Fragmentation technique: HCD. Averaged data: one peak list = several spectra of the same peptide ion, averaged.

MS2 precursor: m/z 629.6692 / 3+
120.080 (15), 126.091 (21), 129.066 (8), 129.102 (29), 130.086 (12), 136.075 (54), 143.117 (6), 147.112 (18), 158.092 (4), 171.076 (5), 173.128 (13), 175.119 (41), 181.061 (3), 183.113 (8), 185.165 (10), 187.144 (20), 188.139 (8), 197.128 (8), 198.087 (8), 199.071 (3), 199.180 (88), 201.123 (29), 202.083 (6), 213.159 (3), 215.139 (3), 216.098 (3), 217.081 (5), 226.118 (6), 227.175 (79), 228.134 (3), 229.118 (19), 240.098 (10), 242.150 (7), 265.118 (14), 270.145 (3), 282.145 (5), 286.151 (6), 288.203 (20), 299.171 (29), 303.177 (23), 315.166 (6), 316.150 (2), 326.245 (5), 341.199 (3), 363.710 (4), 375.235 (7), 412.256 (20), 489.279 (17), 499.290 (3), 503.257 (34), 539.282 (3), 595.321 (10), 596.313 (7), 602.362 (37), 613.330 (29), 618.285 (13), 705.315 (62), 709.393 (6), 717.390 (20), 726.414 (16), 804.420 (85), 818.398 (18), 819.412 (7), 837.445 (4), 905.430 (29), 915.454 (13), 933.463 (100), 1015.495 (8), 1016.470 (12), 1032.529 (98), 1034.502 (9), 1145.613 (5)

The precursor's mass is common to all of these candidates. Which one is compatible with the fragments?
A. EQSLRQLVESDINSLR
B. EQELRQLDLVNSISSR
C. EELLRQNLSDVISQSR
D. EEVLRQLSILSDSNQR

Final answer: A, EQSLRQLVESDINSLR. Totals of matched b and y ions: 10 for A, 1 for B, 2 for C and 3 for D.

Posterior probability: 99%
Assignments: y1-17 (158.092), y1 (175.119), b2-18 (240.098), y2 (288.203), int. INS (315.166), int. VES (316.150), y3 (375.235), y4 (489.279), b5-18 (596.313), y5 (602.362), y6 (717.390), y7 (804.420), y8-18 (915.454), y8 (933.463), y9 (1032.529), y10 (1145.613)